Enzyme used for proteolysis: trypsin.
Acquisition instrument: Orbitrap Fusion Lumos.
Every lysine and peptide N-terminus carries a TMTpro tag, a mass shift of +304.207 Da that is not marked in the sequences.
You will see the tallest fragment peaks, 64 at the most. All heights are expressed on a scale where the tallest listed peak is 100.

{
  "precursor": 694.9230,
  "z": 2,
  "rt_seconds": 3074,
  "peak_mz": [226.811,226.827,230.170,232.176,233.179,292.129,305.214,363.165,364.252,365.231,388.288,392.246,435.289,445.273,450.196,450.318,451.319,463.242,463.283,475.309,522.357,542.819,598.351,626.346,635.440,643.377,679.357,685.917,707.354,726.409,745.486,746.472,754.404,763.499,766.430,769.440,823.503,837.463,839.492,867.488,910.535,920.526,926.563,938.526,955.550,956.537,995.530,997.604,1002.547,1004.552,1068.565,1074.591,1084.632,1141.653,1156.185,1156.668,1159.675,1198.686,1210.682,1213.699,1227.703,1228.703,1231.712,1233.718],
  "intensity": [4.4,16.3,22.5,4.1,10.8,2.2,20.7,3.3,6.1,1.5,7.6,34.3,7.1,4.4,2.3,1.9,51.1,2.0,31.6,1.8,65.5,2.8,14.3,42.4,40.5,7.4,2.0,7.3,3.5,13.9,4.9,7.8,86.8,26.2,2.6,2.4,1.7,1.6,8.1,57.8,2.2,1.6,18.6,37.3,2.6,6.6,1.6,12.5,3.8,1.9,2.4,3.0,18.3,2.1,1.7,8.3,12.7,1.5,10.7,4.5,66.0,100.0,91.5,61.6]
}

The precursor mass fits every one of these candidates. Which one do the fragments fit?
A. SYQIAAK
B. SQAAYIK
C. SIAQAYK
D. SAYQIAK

The answer is SAYQIAK, option D. How many b and y ions match? 6 for A, 4 for B, 4 for C and 12 for D.

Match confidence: 0.99
Peaks accounted for: 451.319: y_1, 522.357: y_2, 635.440: y_3, 763.499: y_4, 926.563: y_5, 997.604: y_6, 392.246: b_1, 463.283: b_2, 626.346: b_3, 754.404: b_4, 867.488: b_5, 938.526: b_6, 745.486: y_4-H2O, 746.472: y_4-NH3, 445.273: b_2-H2O, 364.252: a_1, 435.289: a_2, 598.351: a_3, 726.409: a_4, 839.492: a_5, 910.535: a_6, 685.917: precursor-H2O^2, 292.129: internal YQ, 363.165: internal AYQ, 305.214: tag ion